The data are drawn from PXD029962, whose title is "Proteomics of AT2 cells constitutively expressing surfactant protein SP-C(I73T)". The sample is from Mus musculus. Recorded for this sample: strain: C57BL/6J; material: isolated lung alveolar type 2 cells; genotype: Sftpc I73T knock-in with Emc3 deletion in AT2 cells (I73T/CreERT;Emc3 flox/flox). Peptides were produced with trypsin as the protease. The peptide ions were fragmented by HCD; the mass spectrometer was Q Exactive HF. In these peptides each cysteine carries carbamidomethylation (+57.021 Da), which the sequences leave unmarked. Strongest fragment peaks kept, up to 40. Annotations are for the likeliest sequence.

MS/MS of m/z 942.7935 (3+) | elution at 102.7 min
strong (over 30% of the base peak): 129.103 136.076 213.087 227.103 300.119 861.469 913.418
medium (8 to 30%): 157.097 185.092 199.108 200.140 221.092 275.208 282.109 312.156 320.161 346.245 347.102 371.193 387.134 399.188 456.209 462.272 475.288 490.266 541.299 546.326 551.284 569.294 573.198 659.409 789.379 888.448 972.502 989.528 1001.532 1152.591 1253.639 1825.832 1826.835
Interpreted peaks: 275.208 y_2, 346.245 y_3, 475.288 y_4, 546.326 y_5, 659.409 y_6, 861.469 y_8, 989.528 y_9, 1152.591 y_10, 1253.639 y_11, 1825.832 y_16, 913.418 y_16^2+, 185.092 b_2, 300.119 b_3, 399.188 b_4, 456.209 b_5, 569.294 b_6, 789.379 b_8, 888.448 b_9, 1001.532 b_10, 129.103 y_1-18, 972.502 y_9-17, 282.109 b_3-18, 551.284 b_6-18, 157.097 a_2, 371.193 a_4, 541.299 a_6, 199.108 int(PE-28), 200.140 int(AK), 213.087 int(PD), 221.092 int(YG), 227.103 int(PE), 312.156 int(PDV), 320.161 int(YGV), 347.102 int(ECG), 387.134 int(PEC), 573.198 int(PECGE), 136.076 Y immonium, 1826.835 y_16 M+1
Sequences that fit:
1. SPDVGLYGVIPECGETYQSDLAEAKK (confident)
Chemical formula: C123H192N30O44S | Mass error: +5.6 ppm | Bond coverage: 17 of 25 | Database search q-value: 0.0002 | Protein match: Ras GTPase-activating-like protein IQGAP1 (Iqgap1, Q9JKF1) | Species: Mus musculus | Precursor neutral mass: 2825.359 Da | Stretches of unproven order: S1-P2, Y7-G8, P11-E15, S19-D20